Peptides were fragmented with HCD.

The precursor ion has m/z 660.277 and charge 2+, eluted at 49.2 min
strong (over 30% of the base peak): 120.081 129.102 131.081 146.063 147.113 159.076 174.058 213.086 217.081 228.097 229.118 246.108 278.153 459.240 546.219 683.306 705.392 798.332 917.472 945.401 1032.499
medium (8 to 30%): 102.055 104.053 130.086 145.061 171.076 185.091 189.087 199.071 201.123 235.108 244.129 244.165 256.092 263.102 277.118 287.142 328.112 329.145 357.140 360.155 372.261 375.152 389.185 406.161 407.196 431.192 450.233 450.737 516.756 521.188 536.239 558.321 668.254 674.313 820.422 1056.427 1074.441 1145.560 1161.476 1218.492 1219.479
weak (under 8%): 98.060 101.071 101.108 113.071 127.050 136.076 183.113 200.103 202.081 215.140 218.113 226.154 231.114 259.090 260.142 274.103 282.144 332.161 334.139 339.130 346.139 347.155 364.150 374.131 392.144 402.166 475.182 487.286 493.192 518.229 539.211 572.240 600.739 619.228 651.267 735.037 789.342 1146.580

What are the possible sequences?
#1 TGSEFDFEEMK (99%)

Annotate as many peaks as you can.
147.113 [y1], 278.153 [y2], 407.196 [y3], 536.239 [y4], 683.306 [y5], 798.332 [y6], 945.401 [y7], 1074.441 [y8], 1161.476 [y9], 1218.492 [y10], 159.076 [b2], 246.108 [b3], 375.152 [b4], 129.102 [y1-H2O], 130.086 [y1-NH3], 260.142 [y2-H2O], 389.185 [y3-H2O], 518.229 [y4-H2O], 1056.427 [y8-H2O], 572.240 [y9-H2O++], 228.097 [b3-H2O], 357.140 [b4-H2O], 131.081 [a2], 218.113 [a3], 347.155 [a4], 651.267 [precursor-H2O++], 127.050 [internal-GS-H2O], 145.061 [internal-GS], 189.087 [internal-SE-CO], 199.071 [internal-SE-H2O], 217.081 [internal-SE], 235.108 [internal-FD-CO], 256.092 [internal-GSE-H2O], 259.090 [internal-EE], 263.102 [internal-FD], 274.103 [internal-GSE], 277.118 [internal-EF], 346.139 [internal-SEF-H2O], 364.150 [internal-SEF], 374.131 [internal-EFD-H2O], 392.144 [internal-EFD], 406.161 [internal-FEE], 521.188 [internal-DFEE], 539.211 [internal-EFDF], 101.108 [immonium K], 102.055 [immonium E], 104.053 [immonium M], 120.081 [immonium F]

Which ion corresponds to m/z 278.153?
That peak, m/z 278.153, is y2: the last 2 residues (MK), charge 1+.

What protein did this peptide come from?
Rab GDP dissociation inhibitor beta (GDI2, P50395), residues 425 to 435.

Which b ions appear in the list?
b2, b3 and b4.

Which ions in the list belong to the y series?
y1, y2, y3, y4, y5, y6, y7, y8, y9 and y10.